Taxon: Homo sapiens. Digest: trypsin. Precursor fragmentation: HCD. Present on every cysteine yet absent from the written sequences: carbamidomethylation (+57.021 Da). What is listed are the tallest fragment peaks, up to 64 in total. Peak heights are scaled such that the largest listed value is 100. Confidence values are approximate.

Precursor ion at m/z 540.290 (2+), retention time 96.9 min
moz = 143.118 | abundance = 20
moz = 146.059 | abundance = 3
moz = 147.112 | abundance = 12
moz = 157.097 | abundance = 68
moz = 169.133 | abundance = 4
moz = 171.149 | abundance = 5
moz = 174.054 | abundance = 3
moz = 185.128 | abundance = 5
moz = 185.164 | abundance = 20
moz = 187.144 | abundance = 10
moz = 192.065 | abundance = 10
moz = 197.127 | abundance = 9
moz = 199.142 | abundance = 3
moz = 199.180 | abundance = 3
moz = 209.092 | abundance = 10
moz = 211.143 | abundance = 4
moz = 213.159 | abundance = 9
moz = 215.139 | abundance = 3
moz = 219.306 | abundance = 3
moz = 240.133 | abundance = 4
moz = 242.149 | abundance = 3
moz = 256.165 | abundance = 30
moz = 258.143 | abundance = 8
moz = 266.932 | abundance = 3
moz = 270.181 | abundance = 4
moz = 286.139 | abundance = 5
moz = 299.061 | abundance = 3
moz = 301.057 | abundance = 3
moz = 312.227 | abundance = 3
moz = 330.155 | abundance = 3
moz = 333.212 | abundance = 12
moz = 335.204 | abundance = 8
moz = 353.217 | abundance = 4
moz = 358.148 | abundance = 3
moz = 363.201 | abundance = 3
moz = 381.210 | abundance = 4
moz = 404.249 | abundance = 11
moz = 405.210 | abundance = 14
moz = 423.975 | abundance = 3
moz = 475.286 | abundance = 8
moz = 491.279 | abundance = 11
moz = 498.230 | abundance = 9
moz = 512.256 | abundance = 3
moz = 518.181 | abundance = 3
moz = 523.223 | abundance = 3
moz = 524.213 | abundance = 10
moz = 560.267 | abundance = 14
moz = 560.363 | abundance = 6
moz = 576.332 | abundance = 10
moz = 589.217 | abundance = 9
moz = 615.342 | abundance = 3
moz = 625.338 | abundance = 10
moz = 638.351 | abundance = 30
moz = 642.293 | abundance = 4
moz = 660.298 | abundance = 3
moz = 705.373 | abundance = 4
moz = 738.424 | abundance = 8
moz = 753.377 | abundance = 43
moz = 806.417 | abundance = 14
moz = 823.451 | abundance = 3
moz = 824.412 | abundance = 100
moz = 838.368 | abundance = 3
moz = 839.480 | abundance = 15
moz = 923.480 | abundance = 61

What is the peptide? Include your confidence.
[Carbamyl]-IVADFSASVK
How sure: 0.99

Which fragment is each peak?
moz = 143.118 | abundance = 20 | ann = ?
moz = 146.059 | abundance = 3 | ann = ?
moz = 147.112 | abundance = 12 | ann = y1+
moz = 157.097 | abundance = 68 | ann = b1+
moz = 169.133 | abundance = 4 | ann = ?
moz = 171.149 | abundance = 5 | ann = ?
moz = 174.054 | abundance = 3 | ann = ?
moz = 185.128 | abundance = 5 | ann = ?
moz = 185.164 | abundance = 20 | ann = ?
moz = 187.144 | abundance = 10 | ann = ?
moz = 192.065 | abundance = 10 | ann = ?
moz = 197.127 | abundance = 9 | ann = ?
moz = 199.142 | abundance = 3 | ann = ?
moz = 199.180 | abundance = 3 | ann = ?
moz = 209.092 | abundance = 10 | ann = ?
moz = 211.143 | abundance = 4 | ann = ?
moz = 213.159 | abundance = 9 | ann = ?
moz = 215.139 | abundance = 3 | ann = ?
moz = 219.306 | abundance = 3 | ann = ?
moz = 240.133 | abundance = 4 | ann = internal ASV-H2O
moz = 242.149 | abundance = 3 | ann = ?
moz = 256.165 | abundance = 30 | ann = b2+
moz = 258.143 | abundance = 8 | ann = internal ASV
moz = 266.932 | abundance = 3 | ann = ?
moz = 270.181 | abundance = 4 | ann = ?
moz = 286.139 | abundance = 5 | ann = internal VAD
moz = 299.061 | abundance = 3 | ann = ?
moz = 301.057 | abundance = 3 | ann = ?
moz = 312.227 | abundance = 3 | ann = ?
moz = 330.155 | abundance = 3 | ann = ?
moz = 333.212 | abundance = 12 | ann = y3+
moz = 335.204 | abundance = 8 | ann = ?
moz = 353.217 | abundance = 4 | ann = ?
moz = 358.148 | abundance = 3 | ann = ?
moz = 363.201 | abundance = 3 | ann = ?
moz = 381.210 | abundance = 4 | ann = ?
moz = 404.249 | abundance = 11 | ann = y4+
moz = 405.210 | abundance = 14 | ann = ?
moz = 423.975 | abundance = 3 | ann = ?
moz = 475.286 | abundance = 8 | ann = ?
moz = 491.279 | abundance = 11 | ann = y5+
moz = 498.230 | abundance = 9 | ann = ?
moz = 512.256 | abundance = 3 | ann = ?
moz = 518.181 | abundance = 3 | ann = ?
moz = 523.223 | abundance = 3 | ann = ?
moz = 524.213 | abundance = 10 | ann = ?
moz = 560.267 | abundance = 14 | ann = ?
moz = 560.363 | abundance = 6 | ann = ?
moz = 576.332 | abundance = 10 | ann = ?
moz = 589.217 | abundance = 9 | ann = ?
moz = 615.342 | abundance = 3 | ann = ?
moz = 625.338 | abundance = 10 | ann = ?
moz = 638.351 | abundance = 30 | ann = y6+
moz = 642.293 | abundance = 4 | ann = ?
moz = 660.298 | abundance = 3 | ann = ?
moz = 705.373 | abundance = 4 | ann = ?
moz = 738.424 | abundance = 8 | ann = ?
moz = 753.377 | abundance = 43 | ann = y7+
moz = 806.417 | abundance = 14 | ann = ?
moz = 823.451 | abundance = 3 | ann = ?
moz = 824.412 | abundance = 100 | ann = y8+
moz = 838.368 | abundance = 3 | ann = ?
moz = 839.480 | abundance = 15 | ann = ?
moz = 923.480 | abundance = 61 | ann = y9+

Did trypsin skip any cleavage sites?
No.

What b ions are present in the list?
b1 and b2.

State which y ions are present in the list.
y1, y3, y4, y5, y6, y7, y8 and y9.

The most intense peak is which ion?
The ion observed at m/z 824.412 is y8+. It represents the last 8 residues (ADFSASVK), charge 1+.